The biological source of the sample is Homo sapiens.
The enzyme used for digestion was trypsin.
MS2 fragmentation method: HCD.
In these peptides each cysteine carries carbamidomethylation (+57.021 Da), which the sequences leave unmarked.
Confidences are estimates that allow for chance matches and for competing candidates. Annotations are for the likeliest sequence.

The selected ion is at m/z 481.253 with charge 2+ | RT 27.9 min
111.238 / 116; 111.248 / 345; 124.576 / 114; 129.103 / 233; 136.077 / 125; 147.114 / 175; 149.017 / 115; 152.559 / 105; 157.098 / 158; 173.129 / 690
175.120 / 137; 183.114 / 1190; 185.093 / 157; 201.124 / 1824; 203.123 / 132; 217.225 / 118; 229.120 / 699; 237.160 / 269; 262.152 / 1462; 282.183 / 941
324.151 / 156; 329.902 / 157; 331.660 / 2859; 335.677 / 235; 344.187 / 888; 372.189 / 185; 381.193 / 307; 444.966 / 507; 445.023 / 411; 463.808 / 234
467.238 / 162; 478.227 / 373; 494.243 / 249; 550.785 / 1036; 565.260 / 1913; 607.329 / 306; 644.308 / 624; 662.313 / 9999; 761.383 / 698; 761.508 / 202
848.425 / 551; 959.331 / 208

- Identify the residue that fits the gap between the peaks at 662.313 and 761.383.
  The distance between the peaks is 99.070, which fits the residue mass of valine (V), 99.068.

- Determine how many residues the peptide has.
  Residues: 9.

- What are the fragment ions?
  175.12 = y1+, 262.15 = y2+, 478.23 = y4+, 565.26 = y5+, 662.31 = y6+, 331.66 = y6++, 761.38 = y7+, 381.19 = y7++, 201.12 = b2+, 644.31 = y6-H2O+, 372.19 = y7-H2O++, 183.11 = b2-H2O+, 282.18 = b3-H2O+, 173.13 = a2+, 157.10 = internal PS-CO, 185.09 = internal PS

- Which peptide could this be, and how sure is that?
  ISVPSSESR
ID confidence: secure

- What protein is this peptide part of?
  Pleckstrin homology domain-containing family H member 1 (PLEKHH1, Q9ULM0), residues 507 to 515.